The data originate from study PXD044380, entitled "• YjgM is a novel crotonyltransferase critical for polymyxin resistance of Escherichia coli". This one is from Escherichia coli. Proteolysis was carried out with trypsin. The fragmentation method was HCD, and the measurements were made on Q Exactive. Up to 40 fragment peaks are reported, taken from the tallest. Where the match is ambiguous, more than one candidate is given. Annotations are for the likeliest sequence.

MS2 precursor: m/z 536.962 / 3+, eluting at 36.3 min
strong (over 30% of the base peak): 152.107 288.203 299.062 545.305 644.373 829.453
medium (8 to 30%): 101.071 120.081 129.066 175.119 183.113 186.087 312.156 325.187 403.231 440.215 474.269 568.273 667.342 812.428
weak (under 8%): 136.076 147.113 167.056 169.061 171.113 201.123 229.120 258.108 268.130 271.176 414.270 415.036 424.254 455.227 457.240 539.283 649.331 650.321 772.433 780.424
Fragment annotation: 101.071 (a2), 129.066 (b2), 171.113 (IG internal), 175.119 (y1), 186.087 (GQ internal), 201.123 (DL-CO internal), 229.120 (DL internal), 258.108 (AAD internal), 271.176 (y2-NH3), 288.203 (y2), 312.156 (DK(+68.03) internal), 325.187 (K(+68.03)Q internal), 403.231 (y3), 424.254 (K(+68.03)QV internal), 440.215 (b4), 457.240 (y4-NH3), 474.269 (y4), 539.283 (DK(+68.03)QV internal), 545.305 (y5), 568.273 (b5), 644.373 (y6), 649.331 (b6-H2O), 650.321 (b6-NH3), 667.342 (b6), 772.433 (y7), 780.424 (b7), 812.428 (y8-NH3), 829.453 (y8)
Best hit: GADK(+68.03)QVIGQVAADLR - confident
Molecular formula: C69H117N21O23
Share of listed intensity explained: 73%
Bonds covered: 12 of 14
From protein: Large ribosomal subunit protein uL6 (rplF, P0AG57)
Residues: 135-149
Residues whose order the peaks leave open: G1-A2, D3-K4